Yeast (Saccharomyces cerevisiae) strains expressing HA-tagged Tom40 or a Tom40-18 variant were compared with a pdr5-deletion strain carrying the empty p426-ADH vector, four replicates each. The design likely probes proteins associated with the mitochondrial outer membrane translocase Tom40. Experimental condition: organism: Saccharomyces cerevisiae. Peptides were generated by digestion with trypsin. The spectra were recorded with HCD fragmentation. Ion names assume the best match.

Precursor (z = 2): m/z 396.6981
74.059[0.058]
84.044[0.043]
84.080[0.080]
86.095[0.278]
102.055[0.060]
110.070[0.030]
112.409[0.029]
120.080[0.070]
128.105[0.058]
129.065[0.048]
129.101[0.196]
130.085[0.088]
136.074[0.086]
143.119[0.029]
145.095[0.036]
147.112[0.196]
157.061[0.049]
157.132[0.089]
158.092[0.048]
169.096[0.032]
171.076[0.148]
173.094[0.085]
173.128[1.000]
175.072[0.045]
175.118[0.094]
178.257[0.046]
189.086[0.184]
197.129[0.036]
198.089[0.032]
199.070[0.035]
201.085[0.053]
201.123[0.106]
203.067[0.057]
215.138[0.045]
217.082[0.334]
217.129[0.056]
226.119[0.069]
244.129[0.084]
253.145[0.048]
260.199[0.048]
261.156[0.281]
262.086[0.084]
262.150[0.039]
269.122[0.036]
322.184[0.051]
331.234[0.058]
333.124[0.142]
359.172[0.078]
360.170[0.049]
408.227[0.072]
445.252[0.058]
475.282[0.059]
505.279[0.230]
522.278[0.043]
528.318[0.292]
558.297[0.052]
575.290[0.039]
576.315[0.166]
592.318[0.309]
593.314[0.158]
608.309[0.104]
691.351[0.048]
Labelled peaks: 74.06 (a1), 84.08 (Imm-K-17), 120.08 (Imm-F), 129.10 (y1-18), 130.09 (y1-17), 147.11 (y1), 189.09 (a2), 199.07 (b2-18), 217.08 (b2), 244.13 (y2-17), 253.15 (y4^2+), 261.16 (y2), 359.17 (int. PFN), 408.23 (y3), 505.28 (y4), 576.32 (y5), 691.35 (y6)
Peptide matches:
#1 TDAPFNK 99%
Precursor error: +0.4 ppm
Bond coverage: 6 of 6
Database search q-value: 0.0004
Measured neutral mass: 791.382 Da
Order taken from the database: none